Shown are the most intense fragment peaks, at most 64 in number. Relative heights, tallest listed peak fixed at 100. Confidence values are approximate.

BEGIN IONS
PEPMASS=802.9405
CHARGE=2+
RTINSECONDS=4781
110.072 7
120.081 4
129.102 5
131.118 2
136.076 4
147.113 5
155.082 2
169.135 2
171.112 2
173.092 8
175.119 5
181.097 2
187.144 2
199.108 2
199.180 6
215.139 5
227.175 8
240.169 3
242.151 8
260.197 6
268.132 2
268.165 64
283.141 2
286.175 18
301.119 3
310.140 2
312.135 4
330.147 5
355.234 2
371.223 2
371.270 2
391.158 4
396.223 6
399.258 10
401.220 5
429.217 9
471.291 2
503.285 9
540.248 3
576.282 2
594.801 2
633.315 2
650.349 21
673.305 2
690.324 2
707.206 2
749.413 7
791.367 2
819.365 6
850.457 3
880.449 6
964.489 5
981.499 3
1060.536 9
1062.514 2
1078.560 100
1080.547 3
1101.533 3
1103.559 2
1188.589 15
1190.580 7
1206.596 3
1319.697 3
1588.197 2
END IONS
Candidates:
#1 ATILQPTMVFNELK: 0.99
Chemical formula: C73H121N17O21S | Matched intensity: 81% | Bonds covered: 11 of 13 | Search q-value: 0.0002 | Protein match: Prostaglandin reductase 1 (411378, A0A7M7TF77) | Measured neutral mass: 1603.866 Da
Fragment annotation: 120.081 Imm-F | 129.102 y1-H2O | 147.113 y1 | 155.082 b2-H2O | 171.112 internal-PT-CO | 173.092 b2 | 181.097 internal-PT-H2O | 187.144 internal-TI-CO | 199.108 internal-PT | 199.180 internal-IL-CO | 215.139 internal-TI | 227.175 internal-IL | 242.151 internal-LQ | 260.197 y2 | 268.165 b3-H2O | 286.175 b3 | 312.135 internal-PTM-H2O | 330.147 internal-PTM | 355.234 internal-ILQ | 371.223 y3-H2O | 391.158 internal-FNE | 399.258 b4 | 429.217 internal-PTMV | 503.285 y4 | 576.282 internal-PTMVF | 594.801 y10-H2O++ | 633.315 y5-NH3 | 650.349 y5 | 690.324 internal-PTMVFN | 749.413 y6 | 880.449 y7 | 964.489 y8-NH3 | 981.499 y8 | 1060.536 y9-H2O | 1078.560 y9 | 1188.589 y10-H2O | 1206.596 y10 | 1319.697 y11

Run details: Species sampled: Apis mellifera. enzyme=trypsin. Run on Q Exactive.